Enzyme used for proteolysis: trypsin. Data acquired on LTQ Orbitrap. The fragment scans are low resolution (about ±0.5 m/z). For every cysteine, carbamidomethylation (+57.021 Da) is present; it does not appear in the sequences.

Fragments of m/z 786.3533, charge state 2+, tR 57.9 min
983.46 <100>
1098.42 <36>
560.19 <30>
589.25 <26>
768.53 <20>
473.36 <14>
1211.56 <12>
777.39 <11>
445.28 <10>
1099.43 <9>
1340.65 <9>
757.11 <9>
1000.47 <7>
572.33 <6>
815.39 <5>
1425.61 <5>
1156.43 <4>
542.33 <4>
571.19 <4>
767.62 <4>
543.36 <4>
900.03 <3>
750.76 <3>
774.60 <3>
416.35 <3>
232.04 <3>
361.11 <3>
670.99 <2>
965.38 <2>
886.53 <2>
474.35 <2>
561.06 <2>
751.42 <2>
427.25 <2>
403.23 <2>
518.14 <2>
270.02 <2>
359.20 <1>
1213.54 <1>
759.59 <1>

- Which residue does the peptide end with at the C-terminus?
  Lysine (K)

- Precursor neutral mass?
  Take the m/z, subtract 1.00728, multiply what remains by 2, and you get 1570.692 Da.

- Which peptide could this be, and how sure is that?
  ACELDPEGQVGGPDK [near certain, 99%]

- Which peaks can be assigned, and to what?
  983.46 y10; 1098.42 y11; 589.25 b5; 473.36 y5; 1211.56 y12; 777.39 prec-H2O++; 1340.65 y13; 757.11 y8; 1000.47 b9; 572.33 y6; 815.39 b7; 1425.61 b14; 1156.43 b11; 571.19 b5-H2O; 750.76 y14++; 416.35 y4; 232.04 b2; 361.11 b3; 670.99 y13++; 965.38 y10-H2O; 886.53 y9; 359.20 y3; 1213.54 b12

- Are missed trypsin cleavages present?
  Zero.

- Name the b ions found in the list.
  b2, b3, b5, b7, b9, b11, b12 and b14.

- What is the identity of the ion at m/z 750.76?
  The ion y14++ accounts for m/z 750.76: the last 14 residues (CELDPEGQVGGPDK), charge 2+.

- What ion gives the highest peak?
  Assignment for m/z 983.46: y10, i.e. the last 10 residues (PEGQVGGPDK), charge 1+.